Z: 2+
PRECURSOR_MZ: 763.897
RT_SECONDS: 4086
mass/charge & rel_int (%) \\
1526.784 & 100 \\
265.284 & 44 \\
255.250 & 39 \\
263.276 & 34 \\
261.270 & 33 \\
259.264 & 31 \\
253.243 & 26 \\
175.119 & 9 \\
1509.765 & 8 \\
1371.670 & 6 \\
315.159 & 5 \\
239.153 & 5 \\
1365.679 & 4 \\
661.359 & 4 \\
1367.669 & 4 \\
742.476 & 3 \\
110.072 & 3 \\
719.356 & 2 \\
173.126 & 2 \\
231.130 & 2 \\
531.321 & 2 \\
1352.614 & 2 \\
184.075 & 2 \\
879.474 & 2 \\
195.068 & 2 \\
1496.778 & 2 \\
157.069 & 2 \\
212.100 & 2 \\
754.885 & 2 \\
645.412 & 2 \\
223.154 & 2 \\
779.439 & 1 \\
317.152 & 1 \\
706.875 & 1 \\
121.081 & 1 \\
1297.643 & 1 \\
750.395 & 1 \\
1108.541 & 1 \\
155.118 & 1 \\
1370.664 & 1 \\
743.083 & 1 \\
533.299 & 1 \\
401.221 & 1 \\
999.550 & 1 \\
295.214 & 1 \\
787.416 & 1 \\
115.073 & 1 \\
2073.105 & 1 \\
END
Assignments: y1 +R (175.119); y10 (1108.541); b2 +(tmtpro)-NN (533.299); b3 +Q (661.359); b5 +FA (879.474); precursor-H2O 2+ (754.885); precursor (1526.784)
Putative peptide: (tmtpro)-NNQFASASLDR, 80%; or another sequence or form, 20%

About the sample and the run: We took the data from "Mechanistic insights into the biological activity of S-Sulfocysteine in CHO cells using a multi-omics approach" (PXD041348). Sample organism: Cricetulus griseus. The sample: run type: fraction series; strain: CHO-K1 GS; material: cells; extract: tryptic peptides, high pH reversed-phase fraction; fraction: fraction 2. Digestion enzyme: trypsin. Acquired on timsTOF Pro.